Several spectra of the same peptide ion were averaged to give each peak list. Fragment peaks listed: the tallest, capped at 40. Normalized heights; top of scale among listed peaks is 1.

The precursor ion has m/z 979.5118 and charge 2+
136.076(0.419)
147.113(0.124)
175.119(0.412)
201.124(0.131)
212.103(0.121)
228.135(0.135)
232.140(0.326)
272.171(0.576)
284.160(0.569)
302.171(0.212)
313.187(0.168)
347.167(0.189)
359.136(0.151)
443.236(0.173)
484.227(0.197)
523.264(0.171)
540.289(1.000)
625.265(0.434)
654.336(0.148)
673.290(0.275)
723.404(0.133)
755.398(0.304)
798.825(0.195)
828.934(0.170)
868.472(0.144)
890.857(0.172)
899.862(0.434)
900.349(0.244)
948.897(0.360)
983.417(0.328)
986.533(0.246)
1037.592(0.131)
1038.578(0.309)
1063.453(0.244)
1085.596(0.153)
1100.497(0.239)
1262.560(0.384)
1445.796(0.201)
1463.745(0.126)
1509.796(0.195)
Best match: STIFPNM[+15.9949]IGLTIAVHN[+0.9840]GR
ID confidence: confident
Mods: oxidation on M7 and deamidation on N16 | Elemental formula: C86H140N24O26S | Explained intensity: 34% | Organism: Escherichia coli
Assignments: y1+ 175.119 | y2+ 232.140 | y3+ 347.167 | y4+ 484.227 | y6+ 654.336 | y8+ 868.472 | y10+ 1038.578 | y14+ 1509.796 | y14++ 755.398 | y15++ 828.934 | b3+ 302.171 | y14-CH4SO+ 1445.796 | y14-CH4SO++ 723.404 | b3-H2O+ 284.160 | internal-PNM[+15.9949] 359.136

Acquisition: The sample was taken from Escherichia coli. Fragmentation: HCD.